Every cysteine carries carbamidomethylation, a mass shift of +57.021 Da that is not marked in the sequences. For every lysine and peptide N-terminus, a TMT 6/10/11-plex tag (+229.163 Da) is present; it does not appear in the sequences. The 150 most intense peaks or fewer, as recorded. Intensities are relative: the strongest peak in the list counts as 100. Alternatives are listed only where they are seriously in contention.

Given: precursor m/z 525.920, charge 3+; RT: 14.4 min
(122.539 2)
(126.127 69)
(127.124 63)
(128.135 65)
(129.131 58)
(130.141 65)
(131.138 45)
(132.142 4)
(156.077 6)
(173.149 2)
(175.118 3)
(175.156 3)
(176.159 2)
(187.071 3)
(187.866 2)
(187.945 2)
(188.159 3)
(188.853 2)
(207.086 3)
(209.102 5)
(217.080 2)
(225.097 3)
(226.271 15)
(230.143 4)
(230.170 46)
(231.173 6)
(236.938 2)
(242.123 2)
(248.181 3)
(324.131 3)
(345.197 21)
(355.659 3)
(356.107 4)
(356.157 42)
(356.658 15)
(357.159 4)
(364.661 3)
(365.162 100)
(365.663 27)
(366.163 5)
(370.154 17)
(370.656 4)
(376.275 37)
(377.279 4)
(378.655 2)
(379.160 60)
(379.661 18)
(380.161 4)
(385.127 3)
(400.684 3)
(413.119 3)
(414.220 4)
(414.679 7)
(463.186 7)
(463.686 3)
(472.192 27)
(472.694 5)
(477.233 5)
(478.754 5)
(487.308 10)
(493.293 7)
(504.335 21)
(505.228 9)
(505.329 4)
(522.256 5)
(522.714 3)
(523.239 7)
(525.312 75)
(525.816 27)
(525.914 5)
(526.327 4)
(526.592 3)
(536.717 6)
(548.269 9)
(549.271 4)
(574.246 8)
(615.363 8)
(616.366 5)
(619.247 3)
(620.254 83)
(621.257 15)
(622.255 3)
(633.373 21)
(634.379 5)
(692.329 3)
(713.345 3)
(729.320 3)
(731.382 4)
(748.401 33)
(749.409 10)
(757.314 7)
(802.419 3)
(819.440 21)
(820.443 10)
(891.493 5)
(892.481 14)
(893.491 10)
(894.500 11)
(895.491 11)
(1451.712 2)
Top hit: DCDHADEQK (confidence 99%)
Calculated mass: 1574.7401 Da
Bonds covered: 8 of 8
From protein: CCHC-type zinc finger nucleic acid binding protein (CNBP, P62633)
Organism: Homo sapiens
Neutral mass: 1574.738 Da
Residues whose order the peaks leave open: none
Peak annotations: y1 376.28, y2 504.34, y3 633.37, y4 748.40, y5 819.44, y6(2+) 478.75, b1 345.20, b2 505.23, b3 620.25, b4 757.31, b4(2+) 379.16, b5(2+) 414.68, b6(2+) 472.19, b7(2+) 536.72, y2-17 487.31, y3-18 615.36, y4-17 731.38, y5-17 802.42, b4-18(2+) 370.15, b6-18(2+) 463.19, a2 477.23, a4 729.32, int. AD 187.07, int. HA 209.10, int. DHA 324.13, intact tag 230.17, reporter ion 126.13, reporter ion 127.12, reporter ion 128.14, reporter ion 129.13, reporter ion 130.14, reporter ion 131.14, reporter ion iso1 132.14, intact tag iso1 231.17, b4-18(2+) iso1 370.66, y1 iso1 377.28, b4(2+) iso1 379.66, b4(2+) iso2 380.16, b6-18(2+) iso1 463.69, b6(2+) iso1 472.69, y3-18 iso1 616.37, b3 iso1 621.26, b3 iso2 622.26, y3 iso1 634.38, y4 iso1 749.41, y5 iso1 820.44

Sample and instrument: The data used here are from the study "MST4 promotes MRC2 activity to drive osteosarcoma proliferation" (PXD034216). This sample is of Homo sapiens origin. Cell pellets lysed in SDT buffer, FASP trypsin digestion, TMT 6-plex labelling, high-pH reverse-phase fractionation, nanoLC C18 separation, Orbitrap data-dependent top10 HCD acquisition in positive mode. Recorded for this sample: strain: SaOS-2; material: osteosarcoma cells; tmt mix: MST4 overexpression and empty vector control, three replicates each. Proteins were cut into peptides with trypsin. Precursors were fragmented using HCD; instrument: Orbitrap Fusion.